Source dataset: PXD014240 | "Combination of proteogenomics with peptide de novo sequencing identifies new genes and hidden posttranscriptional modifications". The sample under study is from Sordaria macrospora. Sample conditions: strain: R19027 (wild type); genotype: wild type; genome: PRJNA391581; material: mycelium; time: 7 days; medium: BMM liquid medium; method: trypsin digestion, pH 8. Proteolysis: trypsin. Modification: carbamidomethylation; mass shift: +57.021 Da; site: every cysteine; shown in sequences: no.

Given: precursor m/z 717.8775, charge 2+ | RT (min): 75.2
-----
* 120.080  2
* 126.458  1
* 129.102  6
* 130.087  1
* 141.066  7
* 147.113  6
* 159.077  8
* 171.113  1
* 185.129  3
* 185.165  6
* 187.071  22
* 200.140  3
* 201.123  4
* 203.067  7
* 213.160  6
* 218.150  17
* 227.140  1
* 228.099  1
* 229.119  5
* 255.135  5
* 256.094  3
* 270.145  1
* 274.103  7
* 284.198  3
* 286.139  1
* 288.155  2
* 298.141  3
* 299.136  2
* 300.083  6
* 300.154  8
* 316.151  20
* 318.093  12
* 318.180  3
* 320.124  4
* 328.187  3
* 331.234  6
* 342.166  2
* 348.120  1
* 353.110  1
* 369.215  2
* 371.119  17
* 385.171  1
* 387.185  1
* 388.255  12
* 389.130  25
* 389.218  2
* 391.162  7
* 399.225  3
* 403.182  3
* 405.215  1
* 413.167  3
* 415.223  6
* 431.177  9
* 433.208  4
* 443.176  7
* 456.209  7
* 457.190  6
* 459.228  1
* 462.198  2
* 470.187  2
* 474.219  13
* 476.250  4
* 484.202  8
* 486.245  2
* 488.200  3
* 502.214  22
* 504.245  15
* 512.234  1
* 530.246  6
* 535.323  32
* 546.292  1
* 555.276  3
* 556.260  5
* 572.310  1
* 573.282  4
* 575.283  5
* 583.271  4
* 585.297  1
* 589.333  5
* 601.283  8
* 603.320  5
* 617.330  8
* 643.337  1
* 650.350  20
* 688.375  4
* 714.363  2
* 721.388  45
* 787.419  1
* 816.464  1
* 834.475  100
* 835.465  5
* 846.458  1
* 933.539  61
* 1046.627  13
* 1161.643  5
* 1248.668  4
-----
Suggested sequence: ADSDLVLADFGIAK
Confidence: 0.99
PTMs: none; Calculated monoisotopic mass: 1433.7402 Da; Error: +0.2 ppm; Cleavages seen: 12 of 13; Measured neutral mass: 1433.740 Da; Peptide ends: one end was not made by the enzyme; Order not shown by the fragments: A1-D2
Ion assignments:
- 120.080: imm F
- 129.102: y1-H2O
- 130.087: y1-NH3
- 147.113: y1
- 159.077: a2
- 171.113: internal GI
- 185.129: internal LA
- 185.165: internal LV-CO
- 187.071: b2
- 200.140: y2-H2O
- 201.123: y2-NH3
- 203.067: internal DS
- 213.160: internal LV
- 218.150: y2
- 229.119: internal DL
- 256.094: b3-H2O
- 274.103: b3
- 284.198: internal VLA
- 298.141: internal SDL-H2O
- 300.083: internal DSD-H2O
- 300.154: internal LAD
- 316.151: internal SDL
- 318.093: internal DSD
- 318.180: internal FGI
- 320.124: internal DFG
- 328.187: internal DLV
- 331.234: y3
- 371.119: b4-H2O
- 388.255: y4
- 389.130: b4
- 389.218: internal FGIA
- 391.162: internal ADFG
- 399.225: internal VLAD
- 431.177: internal DSDL
- 433.208: internal DFGI
- 474.219: a5
- 484.202: b5-H2O
- 502.214: b5
- 535.323: y5
- 583.271: b6-H2O
- 601.283: b6
- 650.350: y6
- 714.363: b7
- 721.388: y7
- 816.464: y8-H2O
- 834.475: y8
- 933.539: y9
- 1046.627: y10
- 1161.643: y11